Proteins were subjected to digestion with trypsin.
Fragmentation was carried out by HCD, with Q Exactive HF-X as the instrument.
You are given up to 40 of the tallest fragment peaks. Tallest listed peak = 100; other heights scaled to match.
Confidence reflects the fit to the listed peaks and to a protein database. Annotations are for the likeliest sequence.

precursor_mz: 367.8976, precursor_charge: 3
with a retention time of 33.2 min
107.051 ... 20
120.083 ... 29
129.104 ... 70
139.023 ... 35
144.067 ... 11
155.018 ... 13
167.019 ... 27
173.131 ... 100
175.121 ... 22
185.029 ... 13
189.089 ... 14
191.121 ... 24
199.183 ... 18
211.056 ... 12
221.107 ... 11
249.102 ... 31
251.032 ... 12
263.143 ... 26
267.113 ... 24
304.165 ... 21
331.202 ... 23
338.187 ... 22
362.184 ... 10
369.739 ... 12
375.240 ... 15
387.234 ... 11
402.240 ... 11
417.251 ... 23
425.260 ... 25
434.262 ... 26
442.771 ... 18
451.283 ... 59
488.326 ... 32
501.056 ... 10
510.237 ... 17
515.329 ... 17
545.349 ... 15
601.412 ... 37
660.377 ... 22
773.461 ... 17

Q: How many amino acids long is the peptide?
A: Number of residues: 9.

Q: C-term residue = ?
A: Arginine, i.e. R.

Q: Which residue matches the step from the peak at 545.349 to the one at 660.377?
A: Taking the difference yields 115.028, in agreement with aspartate (D), residue mass 115.027.

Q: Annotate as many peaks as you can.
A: 175.121 y1; 304.165 y2; 417.251 y3; 545.349 y4; 660.377 y5; 773.461 y6; 387.234 y6++; 451.283 y7++; 442.771 y7-NH3++; 173.131 a2

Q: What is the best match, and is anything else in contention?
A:
  SIKLDKLER (99%)